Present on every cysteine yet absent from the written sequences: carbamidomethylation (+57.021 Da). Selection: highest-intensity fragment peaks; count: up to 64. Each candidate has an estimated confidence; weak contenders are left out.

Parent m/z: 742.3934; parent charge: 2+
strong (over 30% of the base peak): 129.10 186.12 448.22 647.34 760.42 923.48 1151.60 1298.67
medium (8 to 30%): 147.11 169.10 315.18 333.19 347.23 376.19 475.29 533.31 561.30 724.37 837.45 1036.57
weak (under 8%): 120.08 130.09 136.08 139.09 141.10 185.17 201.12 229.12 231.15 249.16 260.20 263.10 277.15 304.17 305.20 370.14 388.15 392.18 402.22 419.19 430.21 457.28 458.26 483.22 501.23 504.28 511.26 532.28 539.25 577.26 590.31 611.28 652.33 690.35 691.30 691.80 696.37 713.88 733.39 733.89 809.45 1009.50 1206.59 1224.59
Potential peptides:
#1 GKFDIYIGDQSIK	firm, 99%
Modifications: none
Bonds covered: 12 of 12
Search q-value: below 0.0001
From protein: DUF945 family protein (GPY51_03915, A0A6L9JGS7)
Residues: 221-233
Protein's organism: Photorhabdus laumondii
Precursor neutral mass: 1482.772 Da
Assigned peaks: 129.10 = y1-H2O | 923.48 = y8 | 186.12 = b2 | 647.34 = y6 | 1298.67 = y11 | 760.42 = y7 | 1151.60 = y10 | 448.22 = b4 | 1036.57 = y9 | 333.19 = b3 | 561.30 = b5 | 475.29 = y4 | 315.18 = b3-H2O | 147.11 = y1 | 533.31 = a5 | 724.37 = b6 | 347.23 = y3 | 837.45 = b7 | 169.10 = b2-NH3 | 376.19 = int FDI | 120.08 = imm(F) | 130.09 = y1-NH3 | 458.26 = y4-NH3 | 590.31 = y5 | 260.20 = y2 | 263.10 = int FD | 539.25 = int FDIY | 430.21 = b4-H2O | 696.37 = a6 | 136.08 = imm(Y) | 392.18 = int DIY | 457.28 = y4-H2O | 713.88 = y12++ | 305.20 = a3 | 1009.50 = b9 | 1224.59 = b11 | 388.15 = int GDQS | 733.89 = prec-NH3++ | 277.15 = int IY | 809.45 = a7 | 504.28 = int KFDI | 733.39 = prec-H2O++ | 1206.59 = b11-H2O | 201.12 = int SI | 249.16 = int IY-CO | 229.12 = int DI

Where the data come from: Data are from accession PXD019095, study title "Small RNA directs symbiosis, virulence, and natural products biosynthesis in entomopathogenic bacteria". Sample species: Photorhabdus laumondii. Protein digestion was performed with trypsin. The instrument used was Q Exactive.